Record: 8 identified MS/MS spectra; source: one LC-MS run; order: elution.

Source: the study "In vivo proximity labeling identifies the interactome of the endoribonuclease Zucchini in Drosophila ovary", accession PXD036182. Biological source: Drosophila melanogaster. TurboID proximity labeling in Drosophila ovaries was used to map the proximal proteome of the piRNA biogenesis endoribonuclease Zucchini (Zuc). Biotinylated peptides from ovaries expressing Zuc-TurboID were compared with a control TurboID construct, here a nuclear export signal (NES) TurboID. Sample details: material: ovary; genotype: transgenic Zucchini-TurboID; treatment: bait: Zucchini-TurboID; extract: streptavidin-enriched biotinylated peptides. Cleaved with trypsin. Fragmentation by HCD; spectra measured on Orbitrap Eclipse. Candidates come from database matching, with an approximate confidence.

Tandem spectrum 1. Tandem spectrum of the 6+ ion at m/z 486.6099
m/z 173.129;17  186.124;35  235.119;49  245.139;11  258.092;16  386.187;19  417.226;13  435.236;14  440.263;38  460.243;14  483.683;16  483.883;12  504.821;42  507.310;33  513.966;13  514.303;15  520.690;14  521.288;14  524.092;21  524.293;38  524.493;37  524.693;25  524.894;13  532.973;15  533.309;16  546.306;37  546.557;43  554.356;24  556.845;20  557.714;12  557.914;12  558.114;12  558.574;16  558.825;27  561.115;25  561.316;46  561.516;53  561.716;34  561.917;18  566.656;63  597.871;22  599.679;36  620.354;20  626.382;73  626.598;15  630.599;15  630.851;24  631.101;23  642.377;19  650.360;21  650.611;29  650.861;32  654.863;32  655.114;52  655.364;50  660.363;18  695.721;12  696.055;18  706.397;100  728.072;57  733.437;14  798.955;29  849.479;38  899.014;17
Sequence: IGKPHTVPC(cam)KVTGKC(cam)GSVSVRLIPAPR (confidence 0.99)
Elemental formula: C127H220N40O34S2
Calculated monoisotopic mass: 2913.6157 Da
Order taken from the database: I1-V7, S19-I23, P24-R27
Peak assignments: y13²⁺ at 706.397, y12²⁺ at 626.382, y16³⁺ at 566.656, y20³⁺ at 728.072, y9²⁺ at 504.821, y16²⁺ at 849.479, y4 at 440.263, y17³⁺ at 599.679, b12-H2O²⁺ at 650.861, y15²⁺ at 798.955, y10²⁺ at 554.356, y11²⁺ at 597.871, PC(cam)K internal at 386.187, y18³⁺ at 642.377, y19³⁺ M+1 at 696.055, y17²⁺ at 899.014, y15³⁺ M+1 at 533.309, y15³⁺ at 532.973, y14³⁺ M+1 at 514.303, b7 at 733.437, PHTV internal at 435.236, y14³⁺ at 513.966, y19³⁺ at 695.721

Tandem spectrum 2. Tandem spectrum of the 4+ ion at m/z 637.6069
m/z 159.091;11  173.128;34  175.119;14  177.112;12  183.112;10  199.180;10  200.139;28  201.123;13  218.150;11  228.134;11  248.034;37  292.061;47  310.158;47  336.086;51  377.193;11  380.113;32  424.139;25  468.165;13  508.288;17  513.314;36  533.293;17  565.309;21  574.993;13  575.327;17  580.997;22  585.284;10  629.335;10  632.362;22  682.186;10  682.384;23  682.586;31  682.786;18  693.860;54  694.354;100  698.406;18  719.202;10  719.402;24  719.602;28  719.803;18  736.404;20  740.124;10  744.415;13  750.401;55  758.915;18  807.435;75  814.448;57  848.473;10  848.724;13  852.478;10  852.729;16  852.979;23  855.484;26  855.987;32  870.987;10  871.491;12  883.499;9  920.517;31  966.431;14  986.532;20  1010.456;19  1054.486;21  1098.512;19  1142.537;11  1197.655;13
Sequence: RPYEKARLDQELKIIGEYGLR (confidence 0.90)
Elemental formula: C114H187N33O33
Calculated monoisotopic mass: 2546.3969 Da
Order taken from the database: R1-D9, G16-E17, Y18-L20
Peak assignments: y6 at 694.354, y7 at 807.435, b13²⁺ at 814.448, b12²⁺ at 750.401, b11²⁺ at 693.860, y8 at 920.517, b14³⁺ at 580.997, b9²⁺ at 565.309, y4 at 508.288, y1 at 175.119, b14²⁺ M+1 at 871.491, b10²⁺ at 629.335, b14²⁺ at 870.987

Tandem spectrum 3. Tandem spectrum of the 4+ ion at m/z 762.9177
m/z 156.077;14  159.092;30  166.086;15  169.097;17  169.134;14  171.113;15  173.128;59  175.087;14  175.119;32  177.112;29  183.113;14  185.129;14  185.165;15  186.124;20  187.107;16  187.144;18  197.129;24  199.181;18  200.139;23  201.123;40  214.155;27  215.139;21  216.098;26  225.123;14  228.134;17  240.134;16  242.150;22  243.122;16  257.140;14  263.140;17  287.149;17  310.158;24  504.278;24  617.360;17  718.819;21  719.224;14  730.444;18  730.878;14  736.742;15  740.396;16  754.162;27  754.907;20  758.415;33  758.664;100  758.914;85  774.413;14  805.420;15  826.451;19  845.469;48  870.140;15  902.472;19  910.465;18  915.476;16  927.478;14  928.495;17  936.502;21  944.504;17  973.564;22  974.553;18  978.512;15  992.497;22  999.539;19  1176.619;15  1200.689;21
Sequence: QLDYRFKTGTSTVLHTNIKDLLVTER (confidence 0.90)
Elemental formula: C135H222N38O42
Calculated monoisotopic mass: 3047.6404 Da
Order taken from the database: Q1-L2, D3-T16, N17-I18, V23-E25
Peak assignments: precursor-NH3⁴⁺ at 758.664, precursor-NH3⁴⁺ M+1 at 758.914, y7 at 845.469, precursor-H2O⁴⁺ at 758.415, y1 at 175.119, a2 at 214.155, y4 at 504.278, b2 at 242.150, y8 at 973.564, y24³⁺ at 936.502, y10 at 1200.689, y6 at 730.444, y5 at 617.360, b2-NH3 at 225.123

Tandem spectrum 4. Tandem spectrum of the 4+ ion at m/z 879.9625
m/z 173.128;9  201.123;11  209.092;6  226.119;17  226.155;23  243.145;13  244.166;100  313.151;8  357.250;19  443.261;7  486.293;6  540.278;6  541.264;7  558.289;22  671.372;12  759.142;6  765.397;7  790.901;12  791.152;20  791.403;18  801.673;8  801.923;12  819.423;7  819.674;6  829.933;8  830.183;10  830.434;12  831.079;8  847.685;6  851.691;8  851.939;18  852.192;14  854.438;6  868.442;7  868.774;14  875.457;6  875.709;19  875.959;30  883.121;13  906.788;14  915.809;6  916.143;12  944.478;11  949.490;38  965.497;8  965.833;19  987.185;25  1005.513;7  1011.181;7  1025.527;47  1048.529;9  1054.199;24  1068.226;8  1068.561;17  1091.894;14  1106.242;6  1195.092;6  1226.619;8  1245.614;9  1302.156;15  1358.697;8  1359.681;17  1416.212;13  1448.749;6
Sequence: LSNKDITVQIAYARIEGDRVVC(cam)AAYSHELPK (confidence 0.90)
Elemental formula: C154H250N44O48S
Calculated monoisotopic mass: 3515.8195 Da
Order taken from the database: V8-D18, R19-A23, A24-S26, P30-K31
Peak assignments: y2 at 244.166, y27³⁺ at 1025.527, y25³⁺ at 949.490, precursor-NH3⁴⁺ M+1 at 875.959, y26³⁺ at 987.185, b28³⁺ at 1054.199, y2-H2O at 226.155, b5 at 558.289, y3 at 357.250, precursor-NH3⁴⁺ at 875.709, b26³⁺ M+1 at 965.833, y30⁴⁺ M+1 at 851.939, y28³⁺ M+1 at 1068.561, b29³⁺ at 1091.894, y30⁴⁺ M+2 at 852.192, NK internal at 243.145, y29⁴⁺ M+2 at 830.434, b6 at 671.372, y24³⁺ M+1 at 916.143, y8 at 944.478, b2 at 201.123, y29⁴⁺ M+1 at 830.183, a2 at 173.128, y28³⁺ at 1068.226, b26³⁺ at 965.497, y30⁴⁺ at 851.691, y29⁴⁺ at 829.933, b27³⁺ at 1011.181, b5-NH3 at 541.264, b4 at 443.261, y13²⁺ at 765.397, precursor-H2O⁴⁺ at 875.457, y4 at 486.293, b5-H2O at 540.278, y24³⁺ at 915.809, y29³⁺ at 1106.242

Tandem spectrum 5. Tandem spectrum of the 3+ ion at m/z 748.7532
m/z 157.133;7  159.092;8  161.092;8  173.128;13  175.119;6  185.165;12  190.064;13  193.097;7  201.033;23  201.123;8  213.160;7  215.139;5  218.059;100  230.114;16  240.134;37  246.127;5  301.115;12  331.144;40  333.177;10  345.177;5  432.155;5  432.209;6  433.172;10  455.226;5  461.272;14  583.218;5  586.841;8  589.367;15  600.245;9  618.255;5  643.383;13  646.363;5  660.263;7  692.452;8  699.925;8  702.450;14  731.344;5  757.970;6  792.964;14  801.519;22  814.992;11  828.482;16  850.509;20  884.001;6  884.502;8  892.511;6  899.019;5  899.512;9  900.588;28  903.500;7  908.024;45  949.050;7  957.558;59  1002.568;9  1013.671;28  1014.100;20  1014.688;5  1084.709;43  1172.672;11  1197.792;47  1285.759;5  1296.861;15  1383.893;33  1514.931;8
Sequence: GC(cam)IVDANMSVLALVVLKKGEK (confidence 0.99)
Elemental formula: C98H174N26O29S2
Calculated monoisotopic mass: 2243.2381 Da
Order taken from the database: G1-C2, G19-K21
Peak assignments: b2 at 218.059, y18²⁺ at 957.558, y11 at 1197.792, y17²⁺ at 908.024, y10 at 1084.709, b3 at 331.144, y13 at 1383.893, y8 at 900.588, y9 at 1013.671, y7 at 801.519, y16²⁺ at 850.509, y19²⁺ at 1014.100, y12 at 1296.861, y5 at 589.367, y4 at 461.272, y6 at 702.450, a2 at 190.064, DAN internal at 301.115, IV-CO internal at 185.165, y15²⁺ at 814.992, y3 at 333.177, y17-NH3²⁺ at 899.512, y14 at 1514.931, y13²⁺ at 692.452, y18-NH3²⁺ at 949.050, IV internal at 213.160, y14²⁺ at 757.970, DANM internal at 432.155, y17-H2O²⁺ at 899.019

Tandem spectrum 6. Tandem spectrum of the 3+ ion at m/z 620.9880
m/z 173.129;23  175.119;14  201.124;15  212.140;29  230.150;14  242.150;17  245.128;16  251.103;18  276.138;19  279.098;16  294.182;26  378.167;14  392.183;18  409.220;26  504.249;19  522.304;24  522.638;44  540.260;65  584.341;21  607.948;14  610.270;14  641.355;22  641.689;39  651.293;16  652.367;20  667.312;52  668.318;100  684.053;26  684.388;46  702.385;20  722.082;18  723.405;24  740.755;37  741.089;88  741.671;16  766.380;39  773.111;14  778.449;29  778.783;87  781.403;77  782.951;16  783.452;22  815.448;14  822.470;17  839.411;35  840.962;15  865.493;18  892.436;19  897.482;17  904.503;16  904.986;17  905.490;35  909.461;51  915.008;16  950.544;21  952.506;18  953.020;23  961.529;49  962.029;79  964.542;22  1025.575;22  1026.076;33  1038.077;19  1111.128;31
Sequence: TKPFMSFIQLQMFSR (confidence 0.99)
Elemental formula: C86H133N21O21S2
Calculated monoisotopic mass: 1859.9426 Da
Order taken from the database: T1-K2, P3-F7, F13-S14
Peak assignments: y5 at 668.318, y6 at 781.403, y4 at 540.260, y7 at 909.461, b7 at 839.411, b2-H2O at 212.140, y3 at 409.220, y7-NH3 at 892.436, y5-NH3 at 651.293, PFMSF internal at 610.270, b2 at 230.150, y1 at 175.119

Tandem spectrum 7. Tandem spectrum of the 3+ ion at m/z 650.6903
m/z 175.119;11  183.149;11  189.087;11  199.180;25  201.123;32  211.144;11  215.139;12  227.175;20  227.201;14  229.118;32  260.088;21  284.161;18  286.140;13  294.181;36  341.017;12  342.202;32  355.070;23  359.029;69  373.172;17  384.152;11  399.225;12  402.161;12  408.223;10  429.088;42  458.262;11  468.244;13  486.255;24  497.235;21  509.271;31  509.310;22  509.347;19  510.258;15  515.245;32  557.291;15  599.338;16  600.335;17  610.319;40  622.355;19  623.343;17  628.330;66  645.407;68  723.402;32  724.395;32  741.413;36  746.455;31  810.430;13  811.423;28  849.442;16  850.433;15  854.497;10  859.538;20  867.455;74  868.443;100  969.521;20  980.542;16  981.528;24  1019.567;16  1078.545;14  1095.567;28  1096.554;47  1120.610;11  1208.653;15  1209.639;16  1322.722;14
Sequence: TSLMGVIGATC(cam)LTPLIFR (confidence 0.90)
Elemental formula: C87H148N22O24S2
Calculated monoisotopic mass: 1949.0478 Da
Order taken from the database: T1-S2, L3-A9, P14-F17
Peak assignments: y5 at 645.407, y6 at 746.455, y7 at 859.538, b3-H2O at 284.161, y8 at 1019.567, y1 at 175.119, y9 at 1120.610, b2 at 189.087
Probable co-eluting peptide: AASGDLIIIDLGSTLTNFK (3+), giving y2 at 294.181, b5 at 402.161, y3 at 408.223, y4 at 509.271, b6 at 515.245, y5 at 622.355, b7 at 628.330, y6 at 723.402, b8 at 741.413, y7 at 810.430, b9 at 854.497, y8 at 867.455, b10 at 969.521, y9 at 980.542, y10 at 1095.567, y11 at 1208.653

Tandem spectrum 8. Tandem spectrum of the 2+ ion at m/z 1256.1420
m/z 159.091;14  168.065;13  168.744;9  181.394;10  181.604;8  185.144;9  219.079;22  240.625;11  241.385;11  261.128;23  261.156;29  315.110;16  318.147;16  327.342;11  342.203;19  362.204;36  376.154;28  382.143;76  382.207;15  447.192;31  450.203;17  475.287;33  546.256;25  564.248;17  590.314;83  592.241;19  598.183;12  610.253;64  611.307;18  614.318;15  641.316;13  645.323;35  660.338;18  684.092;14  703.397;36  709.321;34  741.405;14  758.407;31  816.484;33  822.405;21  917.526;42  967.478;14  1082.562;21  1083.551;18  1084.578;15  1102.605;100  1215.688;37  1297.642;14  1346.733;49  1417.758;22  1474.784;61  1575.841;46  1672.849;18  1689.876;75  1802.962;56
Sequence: YAM(ox)LDVLNTGAMIGQTLIDLTNK (confidence 0.99)
Elemental formula: C109H183N27O36S2
Calculated monoisotopic mass: 2510.2760 Da
Order taken from the database: Y1-M3, L4-D5, G14-Q15, N22-K23
Peak assignments: y10 at 1102.605, y5 at 590.314, b3 at 382.143, y16 at 1689.876, b5 at 610.253, y14 at 1474.784, y17 at 1802.962, y12 at 1346.733, y15 at 1575.841, y8 at 917.526, y11 at 1215.688, y3 at 362.204, y6 at 703.397, b6-CH4SO at 645.323, b6 at 709.321, y7 at 816.484, y4 at 475.287, AM(ox)LD internal at 447.192, b7-CH4SO at 758.407, y2 at 261.156, M(ox)LD internal at 376.154, b5-CH4SO at 546.256, M(ox)L internal at 261.128, y13 at 1417.758, AM(ox) internal at 219.079, b7 at 822.405, b5-H2O at 592.241, LID internal at 342.203, y16-NH3 at 1672.849, b3-CH4SO at 318.147